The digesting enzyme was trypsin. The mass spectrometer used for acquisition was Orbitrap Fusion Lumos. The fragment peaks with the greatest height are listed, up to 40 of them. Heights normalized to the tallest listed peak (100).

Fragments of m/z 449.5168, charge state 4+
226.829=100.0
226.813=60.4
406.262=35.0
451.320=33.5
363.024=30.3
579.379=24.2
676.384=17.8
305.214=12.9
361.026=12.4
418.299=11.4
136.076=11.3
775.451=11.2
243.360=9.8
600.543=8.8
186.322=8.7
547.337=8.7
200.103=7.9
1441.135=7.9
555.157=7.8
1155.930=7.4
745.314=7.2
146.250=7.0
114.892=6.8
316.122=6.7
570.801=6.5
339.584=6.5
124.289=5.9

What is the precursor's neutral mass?
It comes to 1794.038 Da, via (m/z − 1.00728) × 4.

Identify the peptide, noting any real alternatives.
[TMTpro]-LEEVAQELGAK[TMTpro]
Est. probability: 99%

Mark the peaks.
451.320 → y1
579.379 → y3
418.299 → b1
547.337 → b2
676.384 → b3
775.451 → b4
305.214 → tag ion

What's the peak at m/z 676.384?
m/z 676.384 corresponds to b3, i.e. the first 3 residues (LEE), charge 1+.